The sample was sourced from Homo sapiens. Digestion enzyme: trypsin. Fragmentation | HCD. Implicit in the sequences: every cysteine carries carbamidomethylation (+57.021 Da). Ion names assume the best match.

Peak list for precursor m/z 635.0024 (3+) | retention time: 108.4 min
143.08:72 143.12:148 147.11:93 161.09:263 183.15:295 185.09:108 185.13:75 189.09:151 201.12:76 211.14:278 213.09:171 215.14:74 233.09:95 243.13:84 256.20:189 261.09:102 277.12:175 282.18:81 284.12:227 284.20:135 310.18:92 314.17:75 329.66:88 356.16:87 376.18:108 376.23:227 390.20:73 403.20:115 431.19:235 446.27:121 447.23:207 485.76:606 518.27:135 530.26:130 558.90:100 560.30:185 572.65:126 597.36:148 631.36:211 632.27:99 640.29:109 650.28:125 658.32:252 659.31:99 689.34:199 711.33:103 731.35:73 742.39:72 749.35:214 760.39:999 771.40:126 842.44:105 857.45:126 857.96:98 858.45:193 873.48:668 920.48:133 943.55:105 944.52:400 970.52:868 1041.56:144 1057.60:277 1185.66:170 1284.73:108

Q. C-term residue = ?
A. Lysine, i.e. K.

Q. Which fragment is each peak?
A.
760.39,y6
873.48,y7
944.52,y8
1057.60,y9
161.09,a2
658.32,internal PDAFVQ
431.19,internal PDAF
284.12,internal PDA
631.36,y5
447.23,y3
1185.66,y10
189.09,b2
518.27,y4
1284.73,y11
857.96,y15^2
147.11,y1
310.18,y2
314.17,internal ALQ(deam)

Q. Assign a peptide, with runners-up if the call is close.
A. TSPDAFVQLALQ(deam)LAHYK (0.99)

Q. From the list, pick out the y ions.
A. y1, y2, y3, y4, y5, y6, y7, y8, y9, y10, y11 and y15.

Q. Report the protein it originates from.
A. Carnitine O-palmitoyltransferase 1, liver isoform (CPT1A, P50416), residues 564 to 580.

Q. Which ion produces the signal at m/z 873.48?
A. m/z 873.48 is due to y7, that is, the last 7 residues (LQLAHYK), charge 1+.

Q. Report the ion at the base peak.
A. Ion y6 is the peak at m/z 760.39: the last 6 residues (QLAHYK), charge 1+.